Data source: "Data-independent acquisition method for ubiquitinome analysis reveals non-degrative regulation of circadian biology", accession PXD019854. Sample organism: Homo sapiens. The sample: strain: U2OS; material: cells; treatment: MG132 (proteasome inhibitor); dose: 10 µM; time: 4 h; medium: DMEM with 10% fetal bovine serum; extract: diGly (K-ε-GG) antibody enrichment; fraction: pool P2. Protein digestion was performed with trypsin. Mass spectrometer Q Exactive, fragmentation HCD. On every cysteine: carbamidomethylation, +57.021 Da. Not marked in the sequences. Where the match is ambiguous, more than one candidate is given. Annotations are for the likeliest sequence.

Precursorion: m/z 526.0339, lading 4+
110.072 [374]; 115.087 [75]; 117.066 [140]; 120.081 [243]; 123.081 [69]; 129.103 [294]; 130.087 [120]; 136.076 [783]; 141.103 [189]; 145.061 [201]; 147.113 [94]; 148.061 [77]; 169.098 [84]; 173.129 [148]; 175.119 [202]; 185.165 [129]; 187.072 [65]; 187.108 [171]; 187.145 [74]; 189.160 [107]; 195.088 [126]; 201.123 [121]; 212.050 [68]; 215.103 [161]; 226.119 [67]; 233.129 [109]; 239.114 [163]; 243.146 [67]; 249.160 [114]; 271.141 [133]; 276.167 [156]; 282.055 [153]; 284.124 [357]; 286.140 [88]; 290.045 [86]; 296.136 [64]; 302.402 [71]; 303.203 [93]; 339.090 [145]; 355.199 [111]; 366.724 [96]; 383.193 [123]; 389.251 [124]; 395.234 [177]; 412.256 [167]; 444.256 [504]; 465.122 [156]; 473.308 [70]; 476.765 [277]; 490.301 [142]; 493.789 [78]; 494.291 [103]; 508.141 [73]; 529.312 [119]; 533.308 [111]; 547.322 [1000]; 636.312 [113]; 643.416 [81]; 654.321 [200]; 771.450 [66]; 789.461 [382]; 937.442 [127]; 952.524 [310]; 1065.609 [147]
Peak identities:
m/z 110.072: immonium H
m/z 117.066: a2
m/z 136.076: immonium Y
m/z 141.103: internal PA-CO
m/z 145.061: b2
m/z 169.098: internal PA
m/z 173.129: internal SI-CO
m/z 175.119: y1
m/z 187.072: internal AD
m/z 187.108: internal DV-CO
m/z 195.088: internal HG
m/z 201.123: internal SI
m/z 215.103: internal DV
m/z 239.114: internal TH
m/z 276.167: y2
m/z 284.124: internal PAD
m/z 286.140: internal ADV
m/z 296.136: internal THG
m/z 383.193: internal PADV
m/z 389.251: y3
m/z 395.234: y6^2
m/z 476.765: y7^2
m/z 490.301: y4
m/z 529.312: y5-H2O
m/z 533.308: y8^2
m/z 547.322: y5
m/z 636.312: b7-H2O
m/z 654.321: b7
m/z 771.450: y6-H2O
m/z 789.461: y6
m/z 937.442: b10
m/z 952.524: y7
m/z 1065.609: y8
Call: GSITHGTPADVLYK[GG]GTITR
How sure: near certain
Precursor error: +4.8 ppm
Explained intensity: 65%
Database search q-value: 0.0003
Protein's organism: Homo sapiens
Order not shown by the fragments: G1-S2, I3-T7, P8-D10